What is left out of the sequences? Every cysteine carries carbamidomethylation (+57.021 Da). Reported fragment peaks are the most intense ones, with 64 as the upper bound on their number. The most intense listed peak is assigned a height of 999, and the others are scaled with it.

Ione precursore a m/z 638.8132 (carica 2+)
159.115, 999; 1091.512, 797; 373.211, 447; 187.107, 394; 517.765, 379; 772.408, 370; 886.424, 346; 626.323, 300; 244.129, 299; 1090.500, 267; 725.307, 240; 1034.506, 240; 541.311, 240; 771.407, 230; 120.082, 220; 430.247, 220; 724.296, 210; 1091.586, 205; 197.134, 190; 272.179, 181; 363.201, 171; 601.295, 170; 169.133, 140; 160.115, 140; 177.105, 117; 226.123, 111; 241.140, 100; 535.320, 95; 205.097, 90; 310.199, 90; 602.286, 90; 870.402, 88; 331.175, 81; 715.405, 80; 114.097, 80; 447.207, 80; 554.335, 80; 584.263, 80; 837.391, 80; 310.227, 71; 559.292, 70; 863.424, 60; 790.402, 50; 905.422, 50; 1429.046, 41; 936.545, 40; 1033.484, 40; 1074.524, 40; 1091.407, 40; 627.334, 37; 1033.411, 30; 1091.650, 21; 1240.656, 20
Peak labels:
m/z 373.211: y3
m/z 601.295: y5
m/z 771.407: y7
m/z 886.424: y8
m/z 1033.484: y9
m/z 1090.500: y10
m/z 187.107: b2
m/z 244.129: b3
m/z 584.263: y5-NH3
m/z 226.123: b3-H2O
m/z 159.115: a2
m/z 120.082: imm(F)
Proposed sequence: SVGFDGLNNPEK
Est. probability: 0.99
Modified residues: none
Chemical formula: C55H85N15O20
Theoretical neutral mass: 1275.6095 Da
Share of listed intensity explained: 39%
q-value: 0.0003
Stretches of unproven order: S1-V2, G6-L7, P10-K12

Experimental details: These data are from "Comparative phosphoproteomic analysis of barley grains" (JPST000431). Sample conditions: organism: Hordeum vulgare; material: seed embryo; extract: phosphopeptide enrichment (HAMMOC). Digestion enzyme: trypsin. Spectra were acquired on TripleTOF 5600.